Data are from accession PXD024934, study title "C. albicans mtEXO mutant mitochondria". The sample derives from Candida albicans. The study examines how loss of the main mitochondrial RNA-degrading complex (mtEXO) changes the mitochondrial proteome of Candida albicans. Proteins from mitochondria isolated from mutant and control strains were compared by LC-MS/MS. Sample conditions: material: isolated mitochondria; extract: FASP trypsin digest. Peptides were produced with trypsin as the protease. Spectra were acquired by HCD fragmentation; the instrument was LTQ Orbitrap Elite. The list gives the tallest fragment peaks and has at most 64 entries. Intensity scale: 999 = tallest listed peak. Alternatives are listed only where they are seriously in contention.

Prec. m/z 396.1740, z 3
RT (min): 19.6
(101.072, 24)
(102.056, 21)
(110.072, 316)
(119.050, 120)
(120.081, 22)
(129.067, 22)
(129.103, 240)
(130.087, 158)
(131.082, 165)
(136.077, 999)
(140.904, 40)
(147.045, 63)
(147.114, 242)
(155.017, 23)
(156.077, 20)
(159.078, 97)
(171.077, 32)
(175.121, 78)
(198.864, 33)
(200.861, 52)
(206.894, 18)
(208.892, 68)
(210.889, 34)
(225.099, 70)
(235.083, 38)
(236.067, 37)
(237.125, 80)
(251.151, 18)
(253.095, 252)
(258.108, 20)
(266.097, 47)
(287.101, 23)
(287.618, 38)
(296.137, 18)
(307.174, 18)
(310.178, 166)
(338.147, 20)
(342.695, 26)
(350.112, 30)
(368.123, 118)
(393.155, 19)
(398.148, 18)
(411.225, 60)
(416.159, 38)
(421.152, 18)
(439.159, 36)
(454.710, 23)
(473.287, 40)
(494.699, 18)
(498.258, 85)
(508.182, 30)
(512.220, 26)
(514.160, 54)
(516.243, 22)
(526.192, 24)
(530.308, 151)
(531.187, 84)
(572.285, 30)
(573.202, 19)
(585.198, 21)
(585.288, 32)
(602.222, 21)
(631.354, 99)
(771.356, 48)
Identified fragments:
* 110.07 = imm(H)
* 129.10 = y1-H2O
* 130.09 = y1-NH3
* 131.08 = internal AS-CO
* 136.08 = imm(Y)
* 147.11 = y1
* 159.08 = internal AS
* 225.10 = internal DH-CO
* 253.10 = internal DH
* 266.10 = b4++
* 310.18 = y2
* 368.12 = internal DHD
* 398.15 = b3-H2O
* 411.23 = y3
* 416.16 = b3
* 439.16 = internal DHDA
* 454.71 = y8++
* 498.26 = y4
* 512.22 = y9++
* 531.19 = b4
* 585.29 = y5
* 602.22 = b5
* 771.36 = y7
Ranked matches: {"YDHDASSTYK": 0.99}
Precursor mass error: +5.3 ppm | Explained intensity: 68% | Backbone bonds with an ion: 9 of 9 | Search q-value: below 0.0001 | Species: Candida albicans | Measured neutral mass: 1185.500 Da